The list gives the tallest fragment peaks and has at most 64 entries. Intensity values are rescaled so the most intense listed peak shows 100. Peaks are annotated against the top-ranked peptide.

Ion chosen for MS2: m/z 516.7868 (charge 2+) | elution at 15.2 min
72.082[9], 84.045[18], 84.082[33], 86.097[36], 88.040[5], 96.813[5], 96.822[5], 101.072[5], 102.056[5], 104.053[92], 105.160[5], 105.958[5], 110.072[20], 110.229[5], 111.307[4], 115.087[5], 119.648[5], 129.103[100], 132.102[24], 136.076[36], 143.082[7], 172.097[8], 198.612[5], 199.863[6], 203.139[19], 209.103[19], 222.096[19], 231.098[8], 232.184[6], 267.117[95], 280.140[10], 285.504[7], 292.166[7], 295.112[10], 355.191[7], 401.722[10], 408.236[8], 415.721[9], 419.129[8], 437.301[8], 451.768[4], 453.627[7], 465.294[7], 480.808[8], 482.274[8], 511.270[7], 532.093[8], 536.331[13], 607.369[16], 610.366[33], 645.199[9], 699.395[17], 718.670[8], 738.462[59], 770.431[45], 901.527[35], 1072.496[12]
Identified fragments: 267.117 [a2]; 104.053 [immonium M]; 738.462 [y7]; 86.097 [immonium L/I]; 136.076 [immonium Y]; 901.527 [y8]; 84.082 [immonium K-NH3]; 610.366 [y6]; 132.102 [y1]; 110.072 [immonium H]; 209.103 [AH internal]; 203.139 [y2]; 280.140 [AHA internal]; 295.112 [b2]; 415.721 [b7^2]; 408.236 [KAHA internal]; 482.274 [y5]; 292.166 [YK internal]; 465.294 [KKAH internal]; 143.082 [AA internal]; 115.087 [AA-CO internal]
Interpretation: MYKKAHAAI (confidence 99%)
Calculated monoisotopic mass: 1031.5586 Da; Error: +0.4 ppm; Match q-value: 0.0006; From protein: Large ribosomal subunit protein uL18 (RPL5, P46777); Location: 239-247; Organism: Homo sapiens; Order taken from the database: A5-A7

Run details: Species: Homo sapiens. Conditions of this sample: material: ovarian tumor tissue; clinical group: high-grade serous ovarian carcinoma; extract: MHC class I immunoprecipitated peptides (W6/32). Protease treatment was omitted before the peptides were measured. Recorded on Q Exactive HF.